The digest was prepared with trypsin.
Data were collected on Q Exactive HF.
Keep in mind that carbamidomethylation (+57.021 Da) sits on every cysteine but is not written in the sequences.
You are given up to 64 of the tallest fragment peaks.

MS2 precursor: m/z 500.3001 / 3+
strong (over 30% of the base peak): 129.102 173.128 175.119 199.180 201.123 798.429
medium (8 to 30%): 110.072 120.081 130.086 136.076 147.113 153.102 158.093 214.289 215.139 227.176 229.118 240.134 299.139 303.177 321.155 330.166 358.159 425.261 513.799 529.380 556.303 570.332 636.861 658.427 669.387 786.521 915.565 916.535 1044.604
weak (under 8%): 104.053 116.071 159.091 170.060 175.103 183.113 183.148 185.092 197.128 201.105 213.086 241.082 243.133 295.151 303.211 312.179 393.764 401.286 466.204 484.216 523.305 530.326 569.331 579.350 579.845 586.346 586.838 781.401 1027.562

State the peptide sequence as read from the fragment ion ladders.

Neutral mass 1497.878 Da (precursor m/z 500.3001, 3+).

y series (read from the C-terminus; start 19.018, water plus a proton):
y1 147.113: +128.095 = K
y2 303.211: +156.098 = R
y4 529.380: +226.169 = a mass that would fit L/I + L/I
y5 658.427: +129.047 = E
y6 786.521: +128.094 = K
y7 915.565: +129.044 = E
y8 1044.604: +129.039 = E
Gap from the last y ion to MH+: 454.28 = a gap, not read here

Result: [gap 454.28]EEKE[gap 226.169]RK, incomplete where a mass is shown.

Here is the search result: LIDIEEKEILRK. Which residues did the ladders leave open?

454.28: LIDI, 454.279 by calculation
226.169: IL, 226.168 by calculation
Total: 1497.877 Da calculated, 1497.878 Da from the precursor.

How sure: 99%
Ion assignments: y1-H2O at 129.102; y1-NH3 at 130.086; y1 at 147.113; a2 at 199.180; b2 at 227.176; y2 at 303.211; internal-DIE at 358.159; y6++ at 393.764; y8-H2O++ at 513.799; y4 at 529.380; y9++ at 579.350; y10++ at 636.861; y5 at 658.427; y6 at 786.521; y7 at 915.565; y8 at 1044.604